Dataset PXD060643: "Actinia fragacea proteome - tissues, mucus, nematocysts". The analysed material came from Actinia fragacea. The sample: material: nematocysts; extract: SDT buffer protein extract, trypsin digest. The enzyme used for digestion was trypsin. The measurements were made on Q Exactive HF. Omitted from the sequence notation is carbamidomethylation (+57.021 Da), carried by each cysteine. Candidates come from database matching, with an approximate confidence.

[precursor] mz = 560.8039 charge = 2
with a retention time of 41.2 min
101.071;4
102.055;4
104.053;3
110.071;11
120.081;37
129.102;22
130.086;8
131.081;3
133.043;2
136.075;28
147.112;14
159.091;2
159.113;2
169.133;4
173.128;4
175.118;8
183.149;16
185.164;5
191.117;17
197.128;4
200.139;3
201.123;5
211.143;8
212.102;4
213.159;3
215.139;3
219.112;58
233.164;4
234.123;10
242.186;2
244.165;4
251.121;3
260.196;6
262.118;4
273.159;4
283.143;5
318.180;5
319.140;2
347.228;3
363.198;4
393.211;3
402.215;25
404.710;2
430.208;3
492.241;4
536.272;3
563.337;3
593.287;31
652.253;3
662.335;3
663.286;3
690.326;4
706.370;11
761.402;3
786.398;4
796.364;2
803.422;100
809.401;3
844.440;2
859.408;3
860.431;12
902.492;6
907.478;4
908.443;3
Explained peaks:
175.118  y1
363.198  y3
492.241  y4
593.287  y5
706.370  y6
803.422  y7
402.215  y7++
902.492  y8
219.112  b2
318.180  b3
786.398  y7-NH3
393.211  y7-H2O++
191.117  a2
169.133  int. VP-CO
183.149  int. PI-CO
197.128  int. VP
211.143  int. PI
215.139  int. IT
102.055  imm E
120.081  imm F
What it could be:
- FAVPITESTR (0.99)
Modifications: none | Formula: C50H81N13O16 | Share of listed intensity explained: 60% | Cleavages seen: 7 of 9 | From protein: Uncharacterized protein LOC116295159 (LOC116295159, A0A6P8HTM5) | Position in protein: 177-186 | Observed mass: 1119.593 Da | Stretches of unproven order: F1-A2, S8-T9